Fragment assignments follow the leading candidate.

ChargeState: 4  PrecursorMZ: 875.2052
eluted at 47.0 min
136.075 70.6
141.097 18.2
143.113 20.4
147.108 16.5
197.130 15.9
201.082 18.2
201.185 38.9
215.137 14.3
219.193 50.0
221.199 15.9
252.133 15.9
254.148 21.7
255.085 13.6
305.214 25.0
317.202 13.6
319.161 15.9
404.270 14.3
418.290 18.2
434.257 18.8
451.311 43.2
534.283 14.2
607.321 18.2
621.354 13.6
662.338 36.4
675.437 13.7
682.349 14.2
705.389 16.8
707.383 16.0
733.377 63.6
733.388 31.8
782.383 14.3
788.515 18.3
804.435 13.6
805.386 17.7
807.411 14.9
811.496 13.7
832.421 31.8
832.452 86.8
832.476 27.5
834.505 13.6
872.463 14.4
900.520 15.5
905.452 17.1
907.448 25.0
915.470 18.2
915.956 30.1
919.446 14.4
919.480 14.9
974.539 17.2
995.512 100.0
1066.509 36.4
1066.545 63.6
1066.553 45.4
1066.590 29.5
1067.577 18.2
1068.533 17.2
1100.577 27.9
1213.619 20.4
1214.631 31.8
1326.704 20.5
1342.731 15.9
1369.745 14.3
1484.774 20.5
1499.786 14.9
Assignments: y15++ at 915.470, b1 at 434.257, b3 at 662.338, b4 at 733.377, b5 at 832.452, b6 at 995.512, b7 at 1066.545, b8 at 1213.619, b9 at 1326.704, a4 at 705.389, internal PPG at 252.133, immonium Y at 136.075, tag ion at 305.214
Candidate: (+304.21)-ENNAVYAFLGLTAPPGSK(+304.21)EAEAQANQQA
Assignment confidence: 90%
Modified residues: an iTRAQ 8-plex tag on the N-terminus and an iTRAQ 8-plex tag on K18
Formula: C139[13C]14H241N41[15N]2O50
Theoretical neutral mass: 3496.8048 Da
Error: -3.7 ppm
Bond coverage: 9 of 27
Organism: Mus musculus
Observed mass: 3496.792 Da

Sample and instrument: The sample under study is from Mus musculus. Sample conditions: material: cultured fibroblast cells; time: 24 h treatment; medium: DMEM with 10% fetal bovine serum; mixed in run: normal NIH-3T3 and Ras-transformed NIH-3T3 cells treated with vehicle (DMSO), geldanamycin, PU-H71 or pochoxime A. Peptides were produced with trypsin as the protease. MS instrument: TripleTOF 5600.